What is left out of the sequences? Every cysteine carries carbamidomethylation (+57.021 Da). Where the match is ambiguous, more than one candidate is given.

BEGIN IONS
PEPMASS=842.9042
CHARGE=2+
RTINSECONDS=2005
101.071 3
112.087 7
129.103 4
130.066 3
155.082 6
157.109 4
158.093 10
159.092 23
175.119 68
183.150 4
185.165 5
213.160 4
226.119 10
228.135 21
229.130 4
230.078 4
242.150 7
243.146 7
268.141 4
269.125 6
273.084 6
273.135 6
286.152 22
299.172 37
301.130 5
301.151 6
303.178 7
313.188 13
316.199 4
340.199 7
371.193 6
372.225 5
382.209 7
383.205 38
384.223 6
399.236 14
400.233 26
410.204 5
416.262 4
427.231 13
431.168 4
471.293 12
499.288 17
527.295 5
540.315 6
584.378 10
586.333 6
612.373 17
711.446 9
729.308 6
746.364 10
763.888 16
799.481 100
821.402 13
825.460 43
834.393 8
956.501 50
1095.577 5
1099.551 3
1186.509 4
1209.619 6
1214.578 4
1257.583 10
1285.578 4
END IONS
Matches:
* [+43.0058]-DNWNRPICSVPGAR (high, 99%)
Elemental formula: C70H109N25O22S; Calculated monoisotopic mass: 1683.7900 Da; Intensity explained: 46%; Backbone bonds with an ion: 9 of 13; From protein: Serine palmitoyltransferase 2 (SPTLC2, O15270); Residues: 132-145; Protein's organism: Homo sapiens; Observed mass: 1683.794 Da
Assigned peaks: immonium R-NH3 = 112.087 | internal-PG = 155.082 | y1-H2O = 157.109 | y1-NH3 = 158.093 | immonium W = 159.092 | y1 = 175.119 | internal-PGA = 226.119 | y2-NH3 = 229.130 | b2 = 273.084 | internal-NW-CO = 273.135 | y3-NH3 = 286.152 | internal-NW = 301.130 | y3 = 303.178 | y4-NH3 = 383.205 | y4 = 400.233 | a3 = 431.168 | y6 = 586.333 | b5 = 729.308 | y7 = 746.364 | y13^2+ = 763.888 | prec-NH3^2+ = 834.393 | y9 = 956.501 | y10-NH3 = 1095.577 | b9 = 1186.509 | y11-NH3 = 1209.619 | a10 = 1257.583 | b10 = 1285.578

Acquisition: Sample organism: Homo sapiens. Recorded for this sample: clinical group: histologically normal; time: adult; material: monocytes; extract: basic reversed-phase peptide fractionation; method: basic reversed-phase fractionation, LTQ Orbitrap Velos; fraction: 04. Protein digestion was performed with trypsin. How were the ions fragmented? By HCD.